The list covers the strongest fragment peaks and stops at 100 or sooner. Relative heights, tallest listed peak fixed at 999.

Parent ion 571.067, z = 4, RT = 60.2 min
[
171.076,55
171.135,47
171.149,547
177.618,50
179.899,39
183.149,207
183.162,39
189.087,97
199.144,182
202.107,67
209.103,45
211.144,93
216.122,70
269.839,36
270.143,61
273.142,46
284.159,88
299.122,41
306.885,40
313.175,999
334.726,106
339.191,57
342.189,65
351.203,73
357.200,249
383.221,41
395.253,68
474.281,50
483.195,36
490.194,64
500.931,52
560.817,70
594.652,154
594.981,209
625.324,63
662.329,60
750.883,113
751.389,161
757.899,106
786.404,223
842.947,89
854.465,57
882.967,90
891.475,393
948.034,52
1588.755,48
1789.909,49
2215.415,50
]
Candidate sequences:
1. VVSTLPIAHQDWLRGKE(cam)FK [very weak, 15%]
2. VVSTLPIAHQDWLRGKEFK(cam) [very weak, 10%]
3. VVSTLPIAHQDWLRGK(cam)EFK [very weak, 5%]
4. none of these [moderate, 70%]
Precursor neutral mass: 2280.239 Da
Fragment assignments (best match): 171.15: a2+, 199.14: b2+, 500.93: y11+++, 560.82: y8++, 594.65: y14+++, 594.98: y14+++ iso1, 662.33: int(PIAHQD), 750.88: y11++, 751.39: y11++ iso1, 786.40: y12++, 842.95: y13++, 882.97: y14-NH3++, 891.48: y14++

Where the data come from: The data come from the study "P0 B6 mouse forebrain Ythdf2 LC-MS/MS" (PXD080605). The study identifies proteins that interact with the m6A reader Ythdf2 in newborn (P0) mouse forebrain, and asks how m6A loss changes these interactions. Forebrain lysates from Mettl14 Nestin-Cre conditional knockout and wild-type mice were immunoprecipitated with an anti-Ythdf2 antibody or with control IgG, and the bound proteins were analysed by LC-MS/MS. Recorded for this sample: organism: Mus musculus; strain: C57BL/6; material: forebrain; time: postnatal day 0; genotype: wild type; treatment: IgG control pull-down; extract: co-immunoprecipitation, in-gel digest. Protease used: trypsin. Acquired on Q Exactive Plus with HCD.